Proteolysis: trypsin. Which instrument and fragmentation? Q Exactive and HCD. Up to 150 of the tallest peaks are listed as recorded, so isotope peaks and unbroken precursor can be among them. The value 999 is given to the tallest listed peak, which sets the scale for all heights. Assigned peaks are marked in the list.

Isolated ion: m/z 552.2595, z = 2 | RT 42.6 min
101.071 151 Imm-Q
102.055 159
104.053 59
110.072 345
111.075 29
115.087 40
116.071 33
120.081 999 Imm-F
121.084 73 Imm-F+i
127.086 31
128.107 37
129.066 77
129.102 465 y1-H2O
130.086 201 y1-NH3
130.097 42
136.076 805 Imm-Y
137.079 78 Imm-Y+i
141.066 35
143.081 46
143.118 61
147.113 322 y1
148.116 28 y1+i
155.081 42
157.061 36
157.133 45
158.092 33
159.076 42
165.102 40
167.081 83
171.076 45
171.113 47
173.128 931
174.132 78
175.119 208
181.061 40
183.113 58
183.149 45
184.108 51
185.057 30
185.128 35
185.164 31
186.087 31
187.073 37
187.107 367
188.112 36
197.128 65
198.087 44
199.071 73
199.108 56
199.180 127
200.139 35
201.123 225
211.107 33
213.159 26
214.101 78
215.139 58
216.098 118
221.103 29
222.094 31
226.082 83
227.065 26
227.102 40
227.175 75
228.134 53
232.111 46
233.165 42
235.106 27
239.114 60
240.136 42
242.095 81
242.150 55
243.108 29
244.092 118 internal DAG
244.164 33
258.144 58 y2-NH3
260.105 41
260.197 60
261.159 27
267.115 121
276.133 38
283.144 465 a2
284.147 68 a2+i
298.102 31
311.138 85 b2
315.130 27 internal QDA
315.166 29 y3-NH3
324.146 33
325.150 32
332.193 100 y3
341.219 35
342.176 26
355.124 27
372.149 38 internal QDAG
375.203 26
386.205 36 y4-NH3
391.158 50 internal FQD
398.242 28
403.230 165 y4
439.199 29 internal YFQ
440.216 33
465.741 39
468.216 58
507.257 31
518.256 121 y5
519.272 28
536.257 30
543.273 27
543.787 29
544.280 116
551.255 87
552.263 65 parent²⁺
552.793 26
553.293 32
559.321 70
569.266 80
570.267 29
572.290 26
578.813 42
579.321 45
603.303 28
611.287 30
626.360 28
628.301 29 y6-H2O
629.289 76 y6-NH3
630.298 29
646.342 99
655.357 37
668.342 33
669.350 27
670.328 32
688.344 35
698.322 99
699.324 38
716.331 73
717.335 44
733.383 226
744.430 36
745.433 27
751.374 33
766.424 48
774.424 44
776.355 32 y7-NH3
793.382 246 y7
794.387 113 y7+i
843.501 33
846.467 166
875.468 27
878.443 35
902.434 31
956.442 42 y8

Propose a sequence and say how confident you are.
FYFQDAGQK (prob. 99%)

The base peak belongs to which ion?
The identity of the m/z 120.081 peak is Imm-F: the immonium ion of phenylalanine.

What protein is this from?
LD24616p (cno, Q95TT5), residues 45 to 53.